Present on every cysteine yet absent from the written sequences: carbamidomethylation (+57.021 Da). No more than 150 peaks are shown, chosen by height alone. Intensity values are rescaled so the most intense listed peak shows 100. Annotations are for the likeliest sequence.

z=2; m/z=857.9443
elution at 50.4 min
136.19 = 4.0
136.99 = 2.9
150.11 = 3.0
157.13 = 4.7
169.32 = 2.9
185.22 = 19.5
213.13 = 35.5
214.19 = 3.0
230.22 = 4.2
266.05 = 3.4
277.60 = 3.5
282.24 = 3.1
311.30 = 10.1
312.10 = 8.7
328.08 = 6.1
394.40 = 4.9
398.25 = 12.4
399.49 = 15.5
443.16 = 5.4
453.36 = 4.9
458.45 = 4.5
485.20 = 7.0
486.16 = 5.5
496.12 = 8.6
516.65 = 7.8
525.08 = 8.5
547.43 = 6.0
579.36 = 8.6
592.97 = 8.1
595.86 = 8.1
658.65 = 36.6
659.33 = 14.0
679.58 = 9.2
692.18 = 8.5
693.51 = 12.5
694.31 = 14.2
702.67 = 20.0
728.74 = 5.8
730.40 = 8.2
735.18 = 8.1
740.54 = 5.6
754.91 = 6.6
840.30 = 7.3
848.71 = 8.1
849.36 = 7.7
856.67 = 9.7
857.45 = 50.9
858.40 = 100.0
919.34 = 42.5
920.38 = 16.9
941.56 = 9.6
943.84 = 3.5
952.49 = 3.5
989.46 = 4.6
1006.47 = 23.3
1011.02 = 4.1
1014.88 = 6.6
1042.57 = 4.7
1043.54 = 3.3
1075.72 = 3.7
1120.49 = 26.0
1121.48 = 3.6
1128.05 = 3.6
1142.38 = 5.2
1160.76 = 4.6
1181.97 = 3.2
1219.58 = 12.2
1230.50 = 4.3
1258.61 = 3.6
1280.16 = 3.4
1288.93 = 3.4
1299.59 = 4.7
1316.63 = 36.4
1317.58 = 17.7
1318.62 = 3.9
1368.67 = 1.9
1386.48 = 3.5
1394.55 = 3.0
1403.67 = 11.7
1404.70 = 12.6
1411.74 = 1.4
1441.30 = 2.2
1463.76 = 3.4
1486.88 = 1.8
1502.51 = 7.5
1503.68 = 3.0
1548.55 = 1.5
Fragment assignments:
694.31 → y6+
919.34 → y9+
1006.47 → y10+
1120.49 → y11+
1219.58 → y12+
1316.63 → y13+
658.65 → y13++
1403.67 → y14+
702.67 → y14++
213.13 → b2+
989.46 → y10-NH3+
1299.59 → y13-NH3+
693.51 → y14-H2O++
185.22 → a2+
920.38 → y9+ isotope
1121.48 → y11+ isotope
1317.58 → y13+ isotope
1404.70 → y14+ isotope
Top candidate: VLVSPVNSPGATASCQK (0.99)
PTMs: only the fixed ones | Formula: C72H123N21O25S | Error: +1.2 ppm | Backbone bonds with an ion: 8 of 16 | Taxon: Danio rerio | Order not fixed by the main ion series: V1-L2, P9-A11, T12-K17

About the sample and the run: Species of origin: Danio rerio. Sample conditions: material: extracellular vesicles. The proteins had been digested by trypsin. Instrument: LTQ Orbitrap, HCD. MS2 resolution: low (0.5 m/z tolerance).